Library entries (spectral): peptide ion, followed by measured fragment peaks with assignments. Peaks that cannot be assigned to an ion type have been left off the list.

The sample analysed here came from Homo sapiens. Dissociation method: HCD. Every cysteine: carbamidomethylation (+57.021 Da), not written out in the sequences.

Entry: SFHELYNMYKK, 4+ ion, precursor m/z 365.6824
104.053 23 Imm-M
110.072 24 Imm-H
120.081 30 Imm-F
129.102 45 y1-H2O
130.086 15 y1-NH3
136.076 100 Imm-Y
147.113 18 y1
207.113 12 a2
267.109 6 int(HE)
275.209 5 y2
285.132 29 int(FH)
292.164 6 int(YK)
409.207 15 y9 3+
414.178 18 int(FHE)
438.269 25 y3
458.224 11 y10 3+
458.563 14 y10 3+ isotope
527.259 24 int(FHEL)
569.306 11 y4
683.350 5 y5
Confidence in the match: almost certain, 99%

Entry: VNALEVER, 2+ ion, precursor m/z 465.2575
158.093 10 y1-NH3
175.120 34 y1
186.088 3 int(NA)
186.124 4 a2
197.093 19 b2-NH3
214.120 61 b2
268.129 4 b3-NH3
285.158 27 b3
287.135 4 y2-NH3
304.163 8 y2
386.206 3 y3-NH3
403.232 41 y3
514.264 22 y4-H2O
532.275 80 y4
645.360 57 y5
716.396 100 y6
813.416 8 y7-NH3
830.439 39 y7
Confidence in the match: almost certain, 99%

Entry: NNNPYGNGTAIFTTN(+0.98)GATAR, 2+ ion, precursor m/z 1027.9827
120.081 8 Imm-F
136.076 25 Imm-Y
175.120 29 y1
212.067 24 b2-NH3
229.094 73 b2
326.111 24 b3-NH3
343.137 25 b3
423.163 10 b4-NH3
475.263 100 y5
590.292 46 y6
691.336 23 y7
792.382 24 y8
848.398 7 y17-NH3 2+
856.911 22 y17 2+
939.455 89 y9
1052.537 38 y10
1123.572 42 y11
1224.620 12 y12
1281.651 47 y13
1395.669 22 y14
1452.700 54 y15
1615.754 11 y16
1712.840 41 y17
Confidence in the match: almost certain, 99%

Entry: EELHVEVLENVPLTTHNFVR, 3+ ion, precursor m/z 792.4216
110.072 10 Imm-H
120.082 5 Imm-F
175.120 8 y1
183.150 11 int(PL-CO)
211.145 7 int(PL)
226.084 9 int(EN-H2O)
243.135 6 int(EL)
244.094 5 int(EN)
251.153 4 int(LH)
357.178 5 int(LEN)
421.259 4 y3
437.735 4 y7 2+
491.227 9 b4-H2O
509.238 10 b4
533.795 4 y9-H2O 2+
535.302 11 y4
542.802 22 y9 2+
590.293 4 b5-H2O
608.308 11 b5
672.361 15 y5
719.339 11 b6-H2O
737.348 11 b6
773.410 16 y6
818.409 15 b7-H2O
836.420 22 b7
874.458 32 y7
931.498 7 b8-H2O
949.505 12 b8
987.546 10 y8
1060.544 4 b9-H2O
1067.580 7 y9-NH3
1078.549 11 b9
1084.596 100 y9
1174.580 6 b10-H2O
1192.596 14 b10
1291.665 5 b11
Confidence in the match: almost certain, 99%

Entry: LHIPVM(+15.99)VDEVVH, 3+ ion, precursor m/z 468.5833
110.072 42 Imm-H
156.077 84 y1
223.155 5 a2
237.135 6 y2-H2O
245.076 7 int(DE)
251.150 62 b2
255.146 30 y2
310.213 6 int(IPV)
344.143 17 int(VDE)
348.205 4 int(HIP)
354.211 7 y3
364.234 100 b3
443.213 17 int(VDEV)
447.269 6 int(HIPV)
483.255 6 y4
532.361 6 a5
560.354 74 b5
598.286 22 y5
697.351 18 y6
707.398 5 b6
Confidence in the match: almost certain, 99%